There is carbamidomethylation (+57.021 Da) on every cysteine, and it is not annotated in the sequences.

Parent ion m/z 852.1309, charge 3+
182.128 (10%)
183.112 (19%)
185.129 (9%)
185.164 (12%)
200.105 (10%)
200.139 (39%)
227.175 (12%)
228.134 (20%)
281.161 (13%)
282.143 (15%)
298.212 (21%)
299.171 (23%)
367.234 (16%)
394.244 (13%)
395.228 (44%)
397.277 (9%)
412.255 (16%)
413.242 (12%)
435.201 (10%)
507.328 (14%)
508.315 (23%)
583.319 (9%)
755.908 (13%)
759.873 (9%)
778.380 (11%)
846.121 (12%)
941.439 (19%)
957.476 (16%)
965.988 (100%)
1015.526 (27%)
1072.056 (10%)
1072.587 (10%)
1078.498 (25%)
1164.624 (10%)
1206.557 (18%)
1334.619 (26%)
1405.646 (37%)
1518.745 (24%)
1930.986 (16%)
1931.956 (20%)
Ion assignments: [(435.201, "y(3)"), (778.380, "y(6)"), (941.439, "y(7)"), (1078.498, "y(8)"), (1206.557, "y(9)"), (1334.619, "y(10)"), (1405.646, "y(11)"), (1518.745, "y(12)"), (759.873, "y(12)^2"), (1930.986, "y(16)"), (965.988, "y(16)^2"), (1015.526, "y(17)^2"), (1072.056, "y(18)^2"), (228.134, "b(2)"), (299.171, "b(3)"), (412.255, "b(4)"), (957.476, "y(16)-NH3^2"), (281.161, "b(3)-H2O"), (282.143, "b(3)-NH3"), (394.244, "b(4)-H2O"), (395.228, "b(4)-NH3"), (507.328, "b(5)-H2O"), (508.315, "b(5)-NH3"), (200.139, "a(2)"), (846.121, "prec-H2O^3"), (185.129, "internal AL"), (200.105, "internal AQ"), (227.175, "internal LL"), (298.212, "internal ALL"), (413.242, "internal PTTI")]
Possible peptides:
- QVALLVPTTILAQQHYETIMER | 99%
Modified residues: none; Theoretical neutral mass: 2553.3625 Da; Residues the ladder does not order: Q1-V2, P7-I10, E17-I19, M20-R22

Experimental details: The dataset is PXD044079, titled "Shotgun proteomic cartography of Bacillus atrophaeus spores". This sample is of Bacillus atrophaeus ATCC 9372 origin. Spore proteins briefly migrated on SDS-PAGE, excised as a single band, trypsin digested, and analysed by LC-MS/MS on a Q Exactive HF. Conditions of this sample: strain: ATCC 9372; material: spores; extract: SDS-PAGE single band, trypsin digest. Digestion of the proteins employed trypsin. Data acquired on Q Exactive HF.